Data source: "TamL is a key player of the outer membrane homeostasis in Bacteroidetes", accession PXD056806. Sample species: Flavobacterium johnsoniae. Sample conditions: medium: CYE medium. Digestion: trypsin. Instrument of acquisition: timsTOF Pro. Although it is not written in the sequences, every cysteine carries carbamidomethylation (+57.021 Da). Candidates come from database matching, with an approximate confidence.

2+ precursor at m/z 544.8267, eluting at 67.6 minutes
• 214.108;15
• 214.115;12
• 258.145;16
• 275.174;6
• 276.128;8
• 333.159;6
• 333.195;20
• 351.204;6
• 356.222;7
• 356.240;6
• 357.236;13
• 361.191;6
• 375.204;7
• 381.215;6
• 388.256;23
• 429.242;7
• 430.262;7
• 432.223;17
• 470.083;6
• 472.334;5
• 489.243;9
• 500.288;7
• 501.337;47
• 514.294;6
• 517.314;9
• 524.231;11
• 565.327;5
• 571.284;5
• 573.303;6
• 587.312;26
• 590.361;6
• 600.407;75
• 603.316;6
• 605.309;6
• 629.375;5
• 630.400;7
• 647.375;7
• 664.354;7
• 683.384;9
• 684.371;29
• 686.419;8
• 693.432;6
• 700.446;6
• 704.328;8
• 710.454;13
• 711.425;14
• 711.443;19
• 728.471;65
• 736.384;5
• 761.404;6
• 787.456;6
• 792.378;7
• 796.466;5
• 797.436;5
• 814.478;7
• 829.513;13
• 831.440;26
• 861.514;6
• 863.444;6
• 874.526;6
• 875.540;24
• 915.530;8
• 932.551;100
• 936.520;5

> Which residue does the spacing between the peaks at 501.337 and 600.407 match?
Here the gap is 99.070, a match for valine (V) with its residue mass of 99.068.

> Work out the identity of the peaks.
- y8, 932.551
- y5, 600.407
- y6, 728.471
- y4, 501.337
- b7-NH3, 684.371
- y7, 875.540
- y3, 388.256
- y6-NH3, 711.443
- int VGFQ, 432.223
- y2-NH3, 258.145
- b3, 214.115
- b5, 489.243
- b7-H2O, 683.384
- y8-NH3, 915.530
- b8, 814.478
- y6-NH3 2+, 356.222
- int FQV, 375.204
- b4, 361.191
- y2, 275.174
- b8-H2O, 796.466
- b6-NH3, 571.284

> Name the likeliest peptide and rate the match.
GVGFQVLLQK (0.99)

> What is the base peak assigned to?
m/z 932.551 is labelled y8, which refers to the last 8 residues (GFQVLLQK), charge 1+.

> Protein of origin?
Transporter, CPA2 family (SAMN05444388_102239, A0A1M5ITT9), residues 567 to 576.

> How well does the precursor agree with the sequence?
Compared with the calculated m/z (544.8268), the error amounts to -0.1 ppm.